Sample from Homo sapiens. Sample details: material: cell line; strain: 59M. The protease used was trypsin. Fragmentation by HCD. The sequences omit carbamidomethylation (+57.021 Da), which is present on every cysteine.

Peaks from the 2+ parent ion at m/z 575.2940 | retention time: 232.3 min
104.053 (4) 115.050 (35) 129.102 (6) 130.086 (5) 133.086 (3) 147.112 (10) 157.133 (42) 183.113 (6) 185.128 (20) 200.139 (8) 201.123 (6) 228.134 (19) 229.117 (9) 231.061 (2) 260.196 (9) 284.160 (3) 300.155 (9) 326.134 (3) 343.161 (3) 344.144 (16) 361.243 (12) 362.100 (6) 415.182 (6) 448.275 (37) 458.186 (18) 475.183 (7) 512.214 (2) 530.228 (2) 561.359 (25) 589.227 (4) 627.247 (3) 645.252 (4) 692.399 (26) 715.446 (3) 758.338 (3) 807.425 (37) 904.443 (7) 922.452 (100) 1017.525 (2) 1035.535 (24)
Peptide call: (+43.01)-ALDDMISTLK (99%)
Modifications: carbamylation on the N-terminus
Theoretical neutral mass: 1148.5747 Da
Mass error: -1.1 ppm
Explained intensity: 81%
Species: Homo sapiens
Peaks accounted for:
104.053 (4)(imm. M) 115.050 (35)(b_1) 129.102 (6)(y_1-H2O) 130.086 (5)(y_1-NH3) 133.086 (3)(?) 147.112 (10)(y_1) 157.133 (42)(?) 183.113 (6)(int IS-H2O) 185.128 (20)(?) 200.139 (8)(a_2) 201.123 (6)(int IS) 228.134 (19)(b_2) 229.117 (9)(int LD) 231.061 (2)(int DD) 260.196 (9)(y_2) 284.160 (3)(?) 300.155 (9)(?) 326.134 (3)(?) 343.161 (3)(b_3) 344.144 (16)(int LDD) 361.243 (12)(y_3) 362.100 (6)(int DDM) 415.182 (6)(?) 448.275 (37)(y_4) 458.186 (18)(b_4) 475.183 (7)(int LDDM) 512.214 (2)(?) 530.228 (2)(?) 561.359 (25)(y_5) 589.227 (4)(b_5) 627.247 (3)(?) 645.252 (4)(?) 692.399 (26)(y_6) 715.446 (3)(?) 758.338 (3)(?) 807.425 (37)(y_7) 904.443 (7)(y_8-H2O) 922.452 (100)(y_8) 1017.525 (2)(y_9-H2O) 1035.535 (24)(y_9)